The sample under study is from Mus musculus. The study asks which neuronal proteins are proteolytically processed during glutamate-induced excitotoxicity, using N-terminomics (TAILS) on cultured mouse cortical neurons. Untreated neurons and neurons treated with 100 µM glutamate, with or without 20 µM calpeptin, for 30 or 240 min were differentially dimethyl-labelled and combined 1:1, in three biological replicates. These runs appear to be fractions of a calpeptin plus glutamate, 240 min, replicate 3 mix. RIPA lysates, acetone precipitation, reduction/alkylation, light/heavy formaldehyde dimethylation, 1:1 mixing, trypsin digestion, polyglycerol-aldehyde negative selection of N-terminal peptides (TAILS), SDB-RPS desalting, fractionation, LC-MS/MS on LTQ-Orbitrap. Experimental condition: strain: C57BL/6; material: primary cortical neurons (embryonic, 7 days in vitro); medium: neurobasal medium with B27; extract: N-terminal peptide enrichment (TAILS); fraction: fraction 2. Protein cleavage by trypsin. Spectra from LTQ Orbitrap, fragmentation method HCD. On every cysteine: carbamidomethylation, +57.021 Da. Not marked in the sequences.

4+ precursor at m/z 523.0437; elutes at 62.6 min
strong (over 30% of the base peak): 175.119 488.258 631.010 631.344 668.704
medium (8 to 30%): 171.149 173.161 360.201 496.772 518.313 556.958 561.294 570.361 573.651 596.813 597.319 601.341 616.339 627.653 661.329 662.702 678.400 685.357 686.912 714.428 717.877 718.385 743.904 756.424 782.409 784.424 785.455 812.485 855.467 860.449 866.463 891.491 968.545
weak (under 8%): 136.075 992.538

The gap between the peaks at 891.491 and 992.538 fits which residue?
Peak-to-peak difference 101.047; matches threonine (T), residue mass 101.048.

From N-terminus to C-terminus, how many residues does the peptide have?
Peptide length = 18 residues.

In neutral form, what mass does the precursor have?
2088.146 Da = 4 × (m/z − 1.00728).

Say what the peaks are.
y1 +R 175.12
y4 +IMV 518.31
y7 +GCK[+28.0313] 891.49
y8 +T 992.54
y8^2 496.77
y9^2 +E 561.29
y10^2 +A 596.81
y11^2 +E 661.33
y12^2 +L 717.88
y14^3 +K[+28.0313]Q 573.65
y16^3 +TA 631.01
y17^3 +L 668.70
y8-NH3^2 488.26
a2 171.15
y10^2 isotope 597.32
y16^3 isotope 631.34
y12^2 isotope 718.39

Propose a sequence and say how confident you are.
[+28.0313]-GLTAK[+28.0313]QLEAETGCK[+28.0313]IMVR [probable]